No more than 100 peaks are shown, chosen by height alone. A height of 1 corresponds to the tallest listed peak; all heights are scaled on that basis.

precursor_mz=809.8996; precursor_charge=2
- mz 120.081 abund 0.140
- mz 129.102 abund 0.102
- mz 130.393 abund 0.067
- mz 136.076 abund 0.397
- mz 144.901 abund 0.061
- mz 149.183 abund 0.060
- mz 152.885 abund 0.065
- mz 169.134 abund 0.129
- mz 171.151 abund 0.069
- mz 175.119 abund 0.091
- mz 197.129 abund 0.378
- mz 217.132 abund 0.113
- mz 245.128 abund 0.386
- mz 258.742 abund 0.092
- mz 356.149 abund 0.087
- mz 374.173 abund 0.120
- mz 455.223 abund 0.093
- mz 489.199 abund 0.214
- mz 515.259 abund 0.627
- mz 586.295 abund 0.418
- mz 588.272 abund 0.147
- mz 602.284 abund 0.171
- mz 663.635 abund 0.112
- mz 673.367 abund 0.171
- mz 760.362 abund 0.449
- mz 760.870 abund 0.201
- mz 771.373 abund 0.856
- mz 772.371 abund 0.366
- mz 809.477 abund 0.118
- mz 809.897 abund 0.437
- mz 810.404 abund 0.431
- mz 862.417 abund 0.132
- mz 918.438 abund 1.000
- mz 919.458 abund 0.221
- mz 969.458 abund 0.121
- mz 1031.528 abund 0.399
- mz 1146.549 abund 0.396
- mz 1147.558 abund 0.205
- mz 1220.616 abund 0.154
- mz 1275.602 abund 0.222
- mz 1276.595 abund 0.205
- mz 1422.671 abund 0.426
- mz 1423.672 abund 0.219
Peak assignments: 175.12 -> y1, 515.26 -> y5, 586.30 -> y6, 771.37 -> y8, 918.44 -> y9, 1031.53 -> y10, 1146.55 -> y11, 1275.60 -> y12, 1422.67 -> y13, 760.36 -> y14^2, 197.13 -> b2, 588.27 -> b5, 455.22 -> b4-H2O, 169.13 -> a2, 809.90 -> precursor^2, 245.13 -> int(PF), 374.17 -> int(PFE), 489.20 -> int(PFED), 602.28 -> int(PFEDL), 120.08 -> Imm-F, 760.87 -> y14^2+i, 772.37 -> y8+i, 810.40 -> precursor^2+i, 1147.56 -> y11+i, 1276.60 -> y12+i, 1423.67 -> y13+i
Peptide: VPFEDLFGQAPGGER [firm, 99%]
Formula: C73H107N19O23; Share of listed intensity explained: 80%; Backbone bonds with an ion: 10 of 14

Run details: Sample species: Homo sapiens. Fragment ions were generated by HCD.